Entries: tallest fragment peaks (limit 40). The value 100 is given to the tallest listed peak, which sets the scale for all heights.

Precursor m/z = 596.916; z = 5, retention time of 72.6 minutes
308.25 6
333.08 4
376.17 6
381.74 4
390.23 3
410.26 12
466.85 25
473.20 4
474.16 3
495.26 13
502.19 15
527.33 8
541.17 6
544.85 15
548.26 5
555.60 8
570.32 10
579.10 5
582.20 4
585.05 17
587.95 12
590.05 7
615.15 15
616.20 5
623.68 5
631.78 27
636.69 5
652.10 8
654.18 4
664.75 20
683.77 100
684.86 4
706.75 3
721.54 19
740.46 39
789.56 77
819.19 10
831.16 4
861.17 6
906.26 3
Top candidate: (+229.16)-SNAIFGLGVLAEHGGC(+57.02)PAQDHFPK(+229.16), probability 0.99
Mods: a TMT 6/10/11-plex tag on the N-terminus, carbamidomethylation on C16 and a TMT 6/10/11-plex tag on K24
Molecular formula: C128[13C]8H208N34[15N]2O37S
Calculated mass: 2979.5431 Da
Bond coverage: 11 of 23
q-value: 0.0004
Precursor neutral mass: 2979.544 Da
Order taken from the database: S1-A3, L10-A11, E12-C16, P17-F22
Annotation:
308.25 6 unassigned
333.08 4 unassigned
376.17 6 y1
381.74 4 unassigned
390.23 3 unassigned
410.26 12 b6^2
466.85 25 b7^2
473.20 4 y2
474.16 3 unassigned
495.26 13 b8^2
502.19 15 b3
527.33 8 unassigned
541.17 6 unassigned
544.85 15 b9^2
548.26 5 unassigned
555.60 8 unassigned
570.32 10 y13^3
579.10 5 unassigned
582.20 4 unassigned
585.05 17 y8^2
587.95 12 unassigned
590.05 7 unassigned
615.15 15 b4
616.20 5 b4 iso1
623.68 5 unassigned
631.78 27 y15^3
636.69 5 unassigned
652.10 8 unassigned
654.18 4 unassigned
664.75 20 y16^3 or y9^2
683.77 100 y17^3
684.86 4 unassigned
706.75 3 unassigned
721.54 19 y18^3 or y11^2
740.46 39 y19^3
789.56 77 y20^3 or b14-18^2
819.19 10 b6
831.16 4 unassigned
861.17 6 unassigned
906.26 3 unassigned

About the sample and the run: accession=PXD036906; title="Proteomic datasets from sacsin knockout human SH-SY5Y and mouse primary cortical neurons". The sample analysed here came from Mus musculus. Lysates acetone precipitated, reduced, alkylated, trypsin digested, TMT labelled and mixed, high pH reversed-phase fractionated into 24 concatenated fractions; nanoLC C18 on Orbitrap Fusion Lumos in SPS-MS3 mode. Digestion of the proteins employed trypsin. Which fragmentation method? CID. Fragment masses are of low resolution, good to about 0.5 m/z.